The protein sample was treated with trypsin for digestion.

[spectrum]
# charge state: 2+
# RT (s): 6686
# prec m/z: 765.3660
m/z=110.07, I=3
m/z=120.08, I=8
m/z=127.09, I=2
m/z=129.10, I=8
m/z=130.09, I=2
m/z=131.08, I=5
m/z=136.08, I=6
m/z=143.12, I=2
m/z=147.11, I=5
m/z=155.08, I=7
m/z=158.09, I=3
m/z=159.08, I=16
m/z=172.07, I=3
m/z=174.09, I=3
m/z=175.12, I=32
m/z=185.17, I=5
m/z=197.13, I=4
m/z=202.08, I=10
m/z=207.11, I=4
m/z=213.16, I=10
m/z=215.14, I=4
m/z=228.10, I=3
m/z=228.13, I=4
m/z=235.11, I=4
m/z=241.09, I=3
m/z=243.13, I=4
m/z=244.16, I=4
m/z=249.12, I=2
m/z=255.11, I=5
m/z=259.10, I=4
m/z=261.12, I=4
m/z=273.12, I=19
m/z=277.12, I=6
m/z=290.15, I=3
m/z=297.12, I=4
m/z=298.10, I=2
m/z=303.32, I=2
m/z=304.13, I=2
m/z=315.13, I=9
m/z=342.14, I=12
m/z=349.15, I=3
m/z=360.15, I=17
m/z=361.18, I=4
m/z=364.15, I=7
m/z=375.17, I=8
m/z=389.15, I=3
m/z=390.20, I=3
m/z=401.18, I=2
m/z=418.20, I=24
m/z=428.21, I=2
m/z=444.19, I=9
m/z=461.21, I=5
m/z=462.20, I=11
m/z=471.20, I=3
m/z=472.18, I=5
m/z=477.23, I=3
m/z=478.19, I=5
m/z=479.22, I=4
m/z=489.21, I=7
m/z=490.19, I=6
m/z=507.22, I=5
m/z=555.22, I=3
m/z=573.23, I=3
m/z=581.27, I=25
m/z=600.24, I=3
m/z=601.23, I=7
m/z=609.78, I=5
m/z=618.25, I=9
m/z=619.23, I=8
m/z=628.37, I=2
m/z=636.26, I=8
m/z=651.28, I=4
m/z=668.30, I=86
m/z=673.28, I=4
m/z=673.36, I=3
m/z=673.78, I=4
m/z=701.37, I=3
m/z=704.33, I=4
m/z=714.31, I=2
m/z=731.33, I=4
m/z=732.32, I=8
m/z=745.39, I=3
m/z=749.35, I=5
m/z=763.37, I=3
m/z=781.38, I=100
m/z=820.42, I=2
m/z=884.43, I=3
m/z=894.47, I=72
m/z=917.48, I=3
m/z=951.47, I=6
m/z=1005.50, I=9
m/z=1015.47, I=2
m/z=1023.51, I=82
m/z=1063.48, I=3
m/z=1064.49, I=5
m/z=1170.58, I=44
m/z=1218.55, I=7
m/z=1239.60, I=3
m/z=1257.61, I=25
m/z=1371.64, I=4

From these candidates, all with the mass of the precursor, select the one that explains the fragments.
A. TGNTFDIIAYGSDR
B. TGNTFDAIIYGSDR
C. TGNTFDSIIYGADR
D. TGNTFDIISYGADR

D

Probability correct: 99%
Peak identities: {"781.38": "y7+", "668.30": "y6+", "894.47": "y8+", "175.12": "y1+", "1257.61": "y11+", "581.27": "y5+", "418.20": "y4+", "273.12": "b3+", "159.08": "b2+", "618.25": "b6-H2O+", "732.32": "b7-NH3+", "120.08": "imm(F)", "619.23": "b6-NH3+", "636.26": "b6+", "364.15": "internal-TFD", "136.08": "imm(Y)", "749.35": "b7+", "255.11": "b3-H2O+", "478.19": "internal-NTFD", "131.08": "a2+", "731.33": "b7-H2O+", "651.28": "y6-NH3+", "361.18": "y3+", "1371.64": "y12+", "158.09": "y1-NH3+", "477.23": "internal-TFDI", "290.15": "y2+", "763.37": "y7-H2O+", "1239.60": "y11-H2O+", "172.07": "internal-GN", "249.12": "internal-TF", "401.18": "y4-NH3+"}